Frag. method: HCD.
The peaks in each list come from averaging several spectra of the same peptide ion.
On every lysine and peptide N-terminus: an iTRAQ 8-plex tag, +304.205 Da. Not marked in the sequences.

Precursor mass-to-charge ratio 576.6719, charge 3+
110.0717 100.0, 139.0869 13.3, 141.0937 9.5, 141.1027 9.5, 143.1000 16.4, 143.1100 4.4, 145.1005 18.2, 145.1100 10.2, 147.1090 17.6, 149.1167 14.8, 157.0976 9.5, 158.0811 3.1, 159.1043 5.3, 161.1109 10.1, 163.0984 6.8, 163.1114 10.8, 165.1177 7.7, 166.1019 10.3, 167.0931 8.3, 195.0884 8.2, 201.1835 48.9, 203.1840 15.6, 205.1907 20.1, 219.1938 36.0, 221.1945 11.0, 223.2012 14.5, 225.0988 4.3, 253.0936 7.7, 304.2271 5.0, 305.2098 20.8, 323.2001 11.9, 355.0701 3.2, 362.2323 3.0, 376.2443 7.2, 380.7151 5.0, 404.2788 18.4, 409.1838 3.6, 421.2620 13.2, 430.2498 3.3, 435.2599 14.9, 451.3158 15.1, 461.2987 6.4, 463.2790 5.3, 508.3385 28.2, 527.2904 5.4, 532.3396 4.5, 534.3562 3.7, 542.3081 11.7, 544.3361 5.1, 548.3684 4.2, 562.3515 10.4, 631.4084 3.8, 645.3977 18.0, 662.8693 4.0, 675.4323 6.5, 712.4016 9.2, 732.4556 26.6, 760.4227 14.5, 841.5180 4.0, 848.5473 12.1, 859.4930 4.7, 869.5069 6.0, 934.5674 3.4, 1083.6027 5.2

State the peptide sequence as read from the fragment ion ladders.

For precursor m/z 576.6719 and charge 3+: neutral mass 1726.994 Da.

y ladder, starting at 19.018 for water plus a proton, read from the C-terminus:
y1 451.3158: +432.2980 = K(+304.21)
y2 508.3385: +57.0227 = G
y3 645.3977: +137.0592 = H
y4 760.4227: +115.0250 = D
y5 859.4930: +99.0703 = V
The whole peptide (MH+) lies 868.51 above the last y ion, matching a gap, left open

b series | from N-terminus | start H+ (1.007):
b1 404.2788: +403.2715 = V with the terminal +304.21
b2 461.2987: +57.0199 = G
b3 562.3515: +101.0528 = T
b4 675.4323: +113.0808 = L/I
b5 732.4556: +57.0233 = G
b6 869.5069: +137.0513 = H
b8 1083.6027: +214.0958 = a gap consistent with D + V
What is left from the last b ion to MH+ less water: 626.39 = a gap, left open

Sequence matched: VGTIGHVDHGK (theoretical mass 1726.994 Da). The steps do not tell L from I, so the letters chosen there are not shown by the ladders.

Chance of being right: 0.99
Identified fragments:
  451.3158 y1
  508.3385 y2
  645.3977 y3
  323.2001 y3²⁺
  760.4227 y4
  380.7151 y4²⁺
  859.4930 y5
  430.2498 y5²⁺
  527.2904 y7²⁺
  662.8693 y10²⁺
  404.2788 b1
  461.2987 b2
  562.3515 b3
  675.4323 b4
  732.4556 b5
  869.5069 b6
  435.2599 b6²⁺
  1083.6027 b8
  542.3081 b8²⁺
  544.3361 b3-H2O
  534.3562 a3
  841.5180 a6
  167.0931 GH-CO internal
  195.0884 GH internal
  225.0988 DH-CO internal
  253.0936 DH internal
  409.1838 GHVD internal
  110.0717 immonium H
  305.2098 intact tag